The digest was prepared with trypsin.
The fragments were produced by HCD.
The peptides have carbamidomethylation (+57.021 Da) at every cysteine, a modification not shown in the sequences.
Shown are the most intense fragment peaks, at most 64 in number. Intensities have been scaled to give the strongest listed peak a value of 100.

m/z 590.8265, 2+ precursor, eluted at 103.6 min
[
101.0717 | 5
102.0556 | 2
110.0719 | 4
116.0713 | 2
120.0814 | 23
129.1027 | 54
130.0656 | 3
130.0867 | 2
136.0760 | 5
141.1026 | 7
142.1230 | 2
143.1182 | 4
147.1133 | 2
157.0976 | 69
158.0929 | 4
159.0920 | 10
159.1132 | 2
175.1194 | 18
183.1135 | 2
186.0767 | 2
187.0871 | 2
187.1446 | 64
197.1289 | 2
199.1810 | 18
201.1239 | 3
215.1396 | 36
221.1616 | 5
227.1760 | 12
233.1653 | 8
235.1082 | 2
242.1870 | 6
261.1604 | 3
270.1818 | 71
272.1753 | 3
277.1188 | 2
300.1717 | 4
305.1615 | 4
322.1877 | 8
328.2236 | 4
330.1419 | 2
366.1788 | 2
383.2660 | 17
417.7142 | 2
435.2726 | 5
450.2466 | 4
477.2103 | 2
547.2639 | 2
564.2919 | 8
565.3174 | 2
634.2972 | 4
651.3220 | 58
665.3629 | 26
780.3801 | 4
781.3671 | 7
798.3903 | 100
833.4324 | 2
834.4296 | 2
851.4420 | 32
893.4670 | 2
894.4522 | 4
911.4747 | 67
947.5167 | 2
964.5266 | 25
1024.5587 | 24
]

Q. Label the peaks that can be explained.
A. 798.3903 is y6 | 270.1818 is b2 | 157.0976 is b1 | 911.4747 is y7 | 651.3220 is y5 | 129.1027 is a1 | 1024.5587 is y8 | 120.0814 is immonium F | 199.1810 is int(IL-CO) | 175.1194 is y1 | 383.2660 is b3 | 227.1760 is int(IL) | 233.1653 is int(LF-CO) | 564.2919 is y4 | 322.1877 is y2 | 781.3671 is y6-NH3 | 242.1870 is a2 | 101.0717 is immonium Q | 158.0929 is y1-NH3 | 305.1615 is y2-NH3 | 894.4522 is y7-NH3 | 634.2972 is y5-NH3 | 450.2466 is y3 | 780.3801 is y6-H2O | 261.1604 is int(LF) | 893.4670 is y7-H2O | 477.2103 is int(FSNQ) | 330.1419 is int(SNQ) | 235.1082 is int(FS) | 547.2639 is y4-NH3

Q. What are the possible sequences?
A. {"(carb)-IILFSNQFR": 0.99}

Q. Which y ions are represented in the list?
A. y1, y2, y3, y4, y5, y6, y7 and y8.